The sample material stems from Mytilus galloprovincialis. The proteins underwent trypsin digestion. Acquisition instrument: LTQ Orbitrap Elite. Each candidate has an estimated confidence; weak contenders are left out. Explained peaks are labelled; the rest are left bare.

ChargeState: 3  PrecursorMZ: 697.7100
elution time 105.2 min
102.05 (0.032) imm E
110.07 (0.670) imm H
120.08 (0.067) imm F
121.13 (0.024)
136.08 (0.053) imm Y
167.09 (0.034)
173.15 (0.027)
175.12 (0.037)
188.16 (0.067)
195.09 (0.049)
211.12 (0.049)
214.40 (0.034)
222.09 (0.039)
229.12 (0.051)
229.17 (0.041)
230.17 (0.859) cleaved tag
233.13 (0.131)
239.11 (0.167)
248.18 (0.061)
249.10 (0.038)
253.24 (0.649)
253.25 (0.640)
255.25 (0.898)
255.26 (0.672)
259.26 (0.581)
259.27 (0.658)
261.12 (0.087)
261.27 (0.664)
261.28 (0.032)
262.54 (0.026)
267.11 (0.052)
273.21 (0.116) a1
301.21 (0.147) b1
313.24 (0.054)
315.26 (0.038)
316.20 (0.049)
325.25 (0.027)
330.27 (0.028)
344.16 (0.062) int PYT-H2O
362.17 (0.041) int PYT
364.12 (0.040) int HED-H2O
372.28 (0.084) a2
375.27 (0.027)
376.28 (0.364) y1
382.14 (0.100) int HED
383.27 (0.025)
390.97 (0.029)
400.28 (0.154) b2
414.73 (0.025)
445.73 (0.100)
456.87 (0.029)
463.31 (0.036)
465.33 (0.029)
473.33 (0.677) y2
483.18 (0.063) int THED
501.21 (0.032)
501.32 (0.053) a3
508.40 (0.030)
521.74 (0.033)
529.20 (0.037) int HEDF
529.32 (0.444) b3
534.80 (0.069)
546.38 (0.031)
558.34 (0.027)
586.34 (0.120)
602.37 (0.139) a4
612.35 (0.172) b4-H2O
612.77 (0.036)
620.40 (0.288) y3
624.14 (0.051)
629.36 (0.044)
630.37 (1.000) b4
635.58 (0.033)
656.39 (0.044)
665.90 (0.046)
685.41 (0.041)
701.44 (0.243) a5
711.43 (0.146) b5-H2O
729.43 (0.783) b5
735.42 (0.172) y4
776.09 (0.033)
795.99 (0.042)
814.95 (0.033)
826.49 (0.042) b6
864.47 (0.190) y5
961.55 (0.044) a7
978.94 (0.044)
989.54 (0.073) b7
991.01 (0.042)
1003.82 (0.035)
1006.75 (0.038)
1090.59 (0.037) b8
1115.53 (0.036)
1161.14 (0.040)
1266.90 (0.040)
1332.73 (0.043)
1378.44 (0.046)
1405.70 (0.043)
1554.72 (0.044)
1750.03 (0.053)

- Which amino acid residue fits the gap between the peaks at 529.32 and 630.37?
  It works out to 101.05, which fits threonine (T) (residue mass 101.05).

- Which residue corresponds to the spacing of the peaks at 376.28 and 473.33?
  The residue matching the gap of 97.05 is proline (P), residue mass 97.05.

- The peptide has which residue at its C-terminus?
  Lysine (K).

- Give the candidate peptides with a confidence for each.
  (+229.16)-AVETVPYTHEDFPK(+229.16) (0.99)

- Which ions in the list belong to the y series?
  y1, y2, y3, y4 and y5.

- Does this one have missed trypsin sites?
  No site was missed.